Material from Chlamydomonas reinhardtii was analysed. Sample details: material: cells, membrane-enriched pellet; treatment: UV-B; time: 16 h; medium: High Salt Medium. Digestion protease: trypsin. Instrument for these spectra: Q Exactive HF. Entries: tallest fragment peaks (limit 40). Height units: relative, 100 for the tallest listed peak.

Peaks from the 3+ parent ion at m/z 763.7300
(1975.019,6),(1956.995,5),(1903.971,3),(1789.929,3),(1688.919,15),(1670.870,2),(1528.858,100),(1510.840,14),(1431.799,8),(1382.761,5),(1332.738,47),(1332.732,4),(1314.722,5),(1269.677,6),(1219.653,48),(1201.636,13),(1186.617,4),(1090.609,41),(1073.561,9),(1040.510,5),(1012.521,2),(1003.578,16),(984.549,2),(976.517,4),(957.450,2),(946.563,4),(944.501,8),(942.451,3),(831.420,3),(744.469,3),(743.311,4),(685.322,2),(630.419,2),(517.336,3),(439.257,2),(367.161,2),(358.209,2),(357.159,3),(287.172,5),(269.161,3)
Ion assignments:
517.336  y4
630.419  y5 +L
744.469  y6 +N
946.563  y8 +TT
1003.578  y9 +G
1090.609  y10 +S
1219.653  y11 +E
1332.738  y12 +L
1431.799  y13 +V
1528.858  y14 +P
1688.919  y15 +C(+57.02)
1789.929  y16 +T
1903.971  y17 +N
1975.019  y18 +A
957.450  b10
1201.636  y11-H2O
1314.722  y12-H2O
1510.840  y14-H2O
1670.870  y15-H2O
1956.995  y18-H2O
743.311  b8-H2O
942.451  b19-NH3++
357.159  internal-C(+57.02)PV
439.257  internal-PVLE
Rank 1: GSGIANTC(+57.02)PVLESGTTNLKELK
Confidence: 99%
Next best: none close
Monoisotopic mass: 2288.1682 Da
Precursor mass error: -0.0 ppm
Explained intensity: 84%
Precursor neutral mass: 2288.168 Da
Order not fixed by the main ion series: G1-I4, K19-K22